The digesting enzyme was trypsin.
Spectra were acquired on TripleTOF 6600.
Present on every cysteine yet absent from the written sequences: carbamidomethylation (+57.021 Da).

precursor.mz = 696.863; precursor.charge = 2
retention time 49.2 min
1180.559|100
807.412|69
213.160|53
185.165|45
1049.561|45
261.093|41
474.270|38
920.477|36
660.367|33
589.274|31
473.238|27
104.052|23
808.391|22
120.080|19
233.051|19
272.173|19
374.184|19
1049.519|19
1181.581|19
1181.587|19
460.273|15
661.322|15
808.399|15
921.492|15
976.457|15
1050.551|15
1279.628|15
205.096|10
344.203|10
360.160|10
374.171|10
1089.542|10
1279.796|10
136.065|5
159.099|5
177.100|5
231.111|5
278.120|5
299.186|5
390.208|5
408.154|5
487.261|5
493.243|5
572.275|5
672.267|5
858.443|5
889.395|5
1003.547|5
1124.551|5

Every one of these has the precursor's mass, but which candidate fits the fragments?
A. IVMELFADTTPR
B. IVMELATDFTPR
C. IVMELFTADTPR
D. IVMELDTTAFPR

Choice A, IVMELFADTTPR. Matched fragment ions of the b and y series: 11 for A, 9 for B, 9 for C and 9 for D.

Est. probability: 99%
Fragment ions: 104.052 [immonium M] | 120.080 [immonium F] | 185.165 [a2] | 213.160 [b2] | 231.111 [VM internal] | 261.093 [ME internal] | 272.173 [y2] | 344.203 [b3] | 360.160 [VME internal] | 374.171 [MEL internal] | 473.238 [b4] | 474.270 [y4] | 572.275 [y5-NH3] | 589.274 [y5] | 807.412 [y7] | 920.477 [y8] | 921.492 [y8 13C] | 1049.519 [y9] | 1180.559 [y10] | 1181.581 [y10 13C] | 1279.628 [y11]